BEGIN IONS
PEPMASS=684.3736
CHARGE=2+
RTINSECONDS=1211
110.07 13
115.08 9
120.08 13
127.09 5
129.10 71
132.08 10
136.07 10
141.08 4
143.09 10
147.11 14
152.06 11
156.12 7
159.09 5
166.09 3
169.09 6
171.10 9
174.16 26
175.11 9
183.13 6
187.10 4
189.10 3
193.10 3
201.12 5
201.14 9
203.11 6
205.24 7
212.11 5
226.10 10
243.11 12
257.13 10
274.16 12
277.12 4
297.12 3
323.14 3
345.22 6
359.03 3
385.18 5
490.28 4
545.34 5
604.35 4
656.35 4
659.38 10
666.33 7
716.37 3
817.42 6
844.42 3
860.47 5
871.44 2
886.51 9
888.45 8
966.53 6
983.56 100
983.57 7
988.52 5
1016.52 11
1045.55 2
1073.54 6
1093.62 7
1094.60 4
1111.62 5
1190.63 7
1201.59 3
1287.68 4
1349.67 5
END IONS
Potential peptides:
- AANQPNLNSIAVR: near certain
Formula: C57H98N20O19
Monoisotopic mass: 1366.7317 Da
Intensity explained: 29%
Measured neutral mass: 1366.733 Da
Order not fixed by the main ion series: A1-N3, N6-L7, S9-I10, A11-R13
Peak assignments:
- 257.13: b3+
- 345.22: y3+
- 385.18: b4+
- 545.34: y5+
- 659.38: y6+
- 886.51: y8+
- 966.53: y9-NH3+
- 983.56: y9+
- 1093.62: y10-H2O+
- 1094.60: y10-NH3+
- 1111.62: y10+

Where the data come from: Cleavage enzyme: trypsin.